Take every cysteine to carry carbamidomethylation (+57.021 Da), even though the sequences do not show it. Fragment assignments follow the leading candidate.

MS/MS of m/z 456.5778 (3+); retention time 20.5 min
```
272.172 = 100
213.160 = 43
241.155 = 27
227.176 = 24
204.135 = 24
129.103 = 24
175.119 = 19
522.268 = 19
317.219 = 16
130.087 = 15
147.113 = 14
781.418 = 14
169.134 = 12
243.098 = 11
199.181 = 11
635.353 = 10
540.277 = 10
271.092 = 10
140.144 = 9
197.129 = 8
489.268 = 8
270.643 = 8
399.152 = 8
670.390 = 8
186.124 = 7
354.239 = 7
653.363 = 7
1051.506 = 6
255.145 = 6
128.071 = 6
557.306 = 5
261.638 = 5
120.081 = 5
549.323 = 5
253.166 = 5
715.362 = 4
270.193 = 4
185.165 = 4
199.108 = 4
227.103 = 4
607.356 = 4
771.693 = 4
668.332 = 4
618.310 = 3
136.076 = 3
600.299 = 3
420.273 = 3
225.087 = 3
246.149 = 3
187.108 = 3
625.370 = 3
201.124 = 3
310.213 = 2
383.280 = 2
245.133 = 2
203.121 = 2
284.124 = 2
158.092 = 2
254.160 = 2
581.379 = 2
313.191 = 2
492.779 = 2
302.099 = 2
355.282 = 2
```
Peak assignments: 147.113 (y(1)), 204.135 (y(2)), 317.219 (y(3)), 489.268 (y(5)), 618.310 (y(6)), 715.362 (y(7)), 492.779 (y(9)++), 549.323 (y(10)++), 271.092 (b(2)), 540.277 (b(4)), 270.643 (b(4)++), 653.363 (b(5)), 1051.506 (b(9)), 129.103 (y(1)-H2O), 130.087 (y(1)-NH3), 186.124 (y(2)-H2O), 187.108 (y(2)-NH3), 600.299 (y(6)-H2O), 522.268 (b(4)-H2O), 261.638 (b(4)-H2O++), 635.353 (b(5)-H2O), 128.071 (a(1)), 243.098 (a(2)), 625.370 (a(5)), 284.124 (int PEG), 302.099 (int EGD), 383.280 (int LRL), 399.152 (int PEGD)
Call: [+26.0157]-EDLRLPEGDLGK 90%
Monoisotopic mass: 1366.7092 Da
Explained intensity: 39%
Precursor neutral mass: 1366.712 Da
Residues the ladder does not order: E1-D2, G8-D9

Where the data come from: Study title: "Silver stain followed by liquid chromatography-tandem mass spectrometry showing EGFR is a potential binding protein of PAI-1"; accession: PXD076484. Species: Homo sapiens. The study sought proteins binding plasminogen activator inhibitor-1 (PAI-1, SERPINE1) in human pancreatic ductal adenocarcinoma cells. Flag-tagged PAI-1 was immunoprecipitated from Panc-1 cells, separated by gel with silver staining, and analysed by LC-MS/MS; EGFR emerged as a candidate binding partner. Conditions of this sample: strain: Panc-1; material: pancreatic ductal adenocarcinoma cells; treatment: pull-down with bait Flag-PAI-1; extract: anti-Flag immunoprecipitate. The digesting enzyme was trypsin. Spectra were recorded on Q Exactive Plus using HCD fragmentation.